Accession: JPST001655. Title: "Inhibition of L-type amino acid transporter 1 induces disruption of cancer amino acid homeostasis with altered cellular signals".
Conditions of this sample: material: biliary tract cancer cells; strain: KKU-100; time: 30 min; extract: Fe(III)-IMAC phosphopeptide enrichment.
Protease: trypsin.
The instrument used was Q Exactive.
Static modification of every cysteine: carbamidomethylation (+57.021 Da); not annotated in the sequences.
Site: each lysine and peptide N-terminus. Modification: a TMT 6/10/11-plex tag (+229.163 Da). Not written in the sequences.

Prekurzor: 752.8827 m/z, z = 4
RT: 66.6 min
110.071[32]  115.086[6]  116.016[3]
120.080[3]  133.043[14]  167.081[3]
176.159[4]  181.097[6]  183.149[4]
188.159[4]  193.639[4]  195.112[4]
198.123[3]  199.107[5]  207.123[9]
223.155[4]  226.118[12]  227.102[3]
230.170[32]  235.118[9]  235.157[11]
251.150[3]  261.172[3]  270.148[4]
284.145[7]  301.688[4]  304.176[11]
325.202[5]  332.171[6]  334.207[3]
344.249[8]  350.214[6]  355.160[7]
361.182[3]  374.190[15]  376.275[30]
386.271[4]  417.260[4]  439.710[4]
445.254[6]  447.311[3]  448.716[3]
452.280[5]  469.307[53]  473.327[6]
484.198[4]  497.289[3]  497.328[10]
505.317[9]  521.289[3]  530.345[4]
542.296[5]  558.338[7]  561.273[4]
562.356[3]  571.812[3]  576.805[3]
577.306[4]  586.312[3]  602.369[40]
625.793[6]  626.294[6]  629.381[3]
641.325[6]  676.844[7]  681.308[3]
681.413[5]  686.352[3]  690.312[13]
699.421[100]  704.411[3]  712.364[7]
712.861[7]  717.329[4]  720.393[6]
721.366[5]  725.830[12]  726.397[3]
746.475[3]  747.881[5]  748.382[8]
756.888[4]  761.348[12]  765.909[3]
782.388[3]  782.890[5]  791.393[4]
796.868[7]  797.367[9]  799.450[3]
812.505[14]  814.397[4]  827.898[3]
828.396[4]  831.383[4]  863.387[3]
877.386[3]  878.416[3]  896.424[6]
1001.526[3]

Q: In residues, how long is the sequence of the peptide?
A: It contains 22 residues.

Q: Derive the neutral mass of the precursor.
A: Evaluating 4 × (m/z − 1.00728) gives 3007.502 Da.

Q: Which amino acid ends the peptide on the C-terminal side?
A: K (lysine).

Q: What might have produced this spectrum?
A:
1. RT(+79.97)PTMPQEEAAACPPHILPPEK	0.99

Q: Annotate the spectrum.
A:
110.071 immonium H
133.043 immonium C(cam)
181.097 internal PT-18
193.639 b1^2+
195.112 internal PP
198.123 internal PQ-28
199.107 internal PT
207.123 internal PH-28
223.155 internal HI-28
226.118 internal PQ
227.102 internal PE
230.170 whole tag
235.118 internal PH
235.157 b2-98^2+
251.150 internal HI
284.145 b2^2+
301.688 y3^2+
332.171 internal PPH
334.207 b4-98^2+
350.214 y4^2+
355.160 internal PQE
374.190 b4-18^2+
376.275 y1
386.271 b1
439.710 b5-18^2+
445.254 internal PPHI
448.716 b5^2+
469.307 b2-98
505.317 y2
558.338 internal PPHIL
561.273 b7^2+
576.805 b8-98^2+
602.369 y3
625.793 b8^2+
626.294 b8^2+ iso1
641.325 b9-98^2+
676.844 b10-98^2+
681.308 b9-18^2+
681.413 y4-18
690.312 b9^2+
699.421 y4
712.364 b11-98^2+
712.861 b11-98^2+ iso1
725.830 b10^2+
747.881 b12-98^2+
748.382 precursor-18^4+
761.348 b11^2+
796.868 b12^2+
797.367 b12^2+ iso1
812.505 y5
827.898 b13-98^2+
828.396 b13-98^2+ iso1
878.416 b21^3+
896.424 b5